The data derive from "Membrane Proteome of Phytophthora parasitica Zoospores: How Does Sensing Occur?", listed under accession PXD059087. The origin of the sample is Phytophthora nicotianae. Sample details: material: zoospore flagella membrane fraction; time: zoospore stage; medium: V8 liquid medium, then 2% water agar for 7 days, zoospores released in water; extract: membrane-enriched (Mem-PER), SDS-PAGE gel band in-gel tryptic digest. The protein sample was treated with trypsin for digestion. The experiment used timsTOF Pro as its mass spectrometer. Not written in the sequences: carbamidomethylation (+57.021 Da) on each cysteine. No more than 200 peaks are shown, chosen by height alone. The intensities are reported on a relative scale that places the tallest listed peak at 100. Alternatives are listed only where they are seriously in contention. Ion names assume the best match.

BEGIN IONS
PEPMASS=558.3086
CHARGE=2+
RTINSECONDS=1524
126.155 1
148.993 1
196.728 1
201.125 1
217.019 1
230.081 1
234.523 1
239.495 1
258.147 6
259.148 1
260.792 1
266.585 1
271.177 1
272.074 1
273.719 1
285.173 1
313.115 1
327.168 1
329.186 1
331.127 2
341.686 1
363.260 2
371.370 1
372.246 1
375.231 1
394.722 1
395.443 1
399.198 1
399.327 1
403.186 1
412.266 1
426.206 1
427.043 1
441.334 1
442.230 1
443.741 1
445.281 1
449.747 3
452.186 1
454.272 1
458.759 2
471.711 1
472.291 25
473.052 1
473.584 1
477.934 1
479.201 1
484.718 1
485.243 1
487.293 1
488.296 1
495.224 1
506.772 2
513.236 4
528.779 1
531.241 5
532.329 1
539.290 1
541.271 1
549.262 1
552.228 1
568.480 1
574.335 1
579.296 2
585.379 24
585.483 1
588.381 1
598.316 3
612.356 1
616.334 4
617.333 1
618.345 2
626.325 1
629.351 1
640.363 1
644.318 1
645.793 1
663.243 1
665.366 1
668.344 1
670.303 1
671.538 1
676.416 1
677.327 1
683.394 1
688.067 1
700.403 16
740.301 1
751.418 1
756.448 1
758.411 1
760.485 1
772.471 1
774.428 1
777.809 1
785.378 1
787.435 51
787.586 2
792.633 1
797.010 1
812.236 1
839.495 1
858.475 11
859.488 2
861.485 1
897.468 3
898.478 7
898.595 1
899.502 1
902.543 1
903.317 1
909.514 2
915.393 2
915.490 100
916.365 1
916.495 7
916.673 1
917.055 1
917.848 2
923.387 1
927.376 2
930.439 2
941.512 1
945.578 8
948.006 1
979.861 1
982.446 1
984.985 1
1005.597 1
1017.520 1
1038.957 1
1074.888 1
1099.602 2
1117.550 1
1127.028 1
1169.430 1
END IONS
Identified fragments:
y3 +SLR	375.23
y4 +P	472.29
y5 +I	585.38
y6 +D	700.40
y7 +S	787.44
y8 +A	858.48
y9 +G	915.49
b2 +SL	201.13
b3 +G	258.15
b4 +A	329.19
b6 +SD	531.24
b7 +I	644.32
b10 +PSL	941.51
y2-NH3	271.18
y4-H2O	454.27
y9-H2O	897.47
y9-NH3	898.48
y9-NH3 2+	449.75
b6-H2O	513.24
b7-H2O	626.33
a7	616.33
internal GASD	331.13
b3 isotope	259.15
a7 isotope	617.33
y9 isotope	916.50
First choice: SLGASDIPSLR
Probability: 0.99
Elemental formula: C47H82N14O17; Theoretical neutral mass: 1114.5982 Da; Precursor mass error: +3.9 ppm; Intensity explained: 73%; Cleavages seen: 8 of 10; Order not shown by the fragments: S1-L2, S9-L10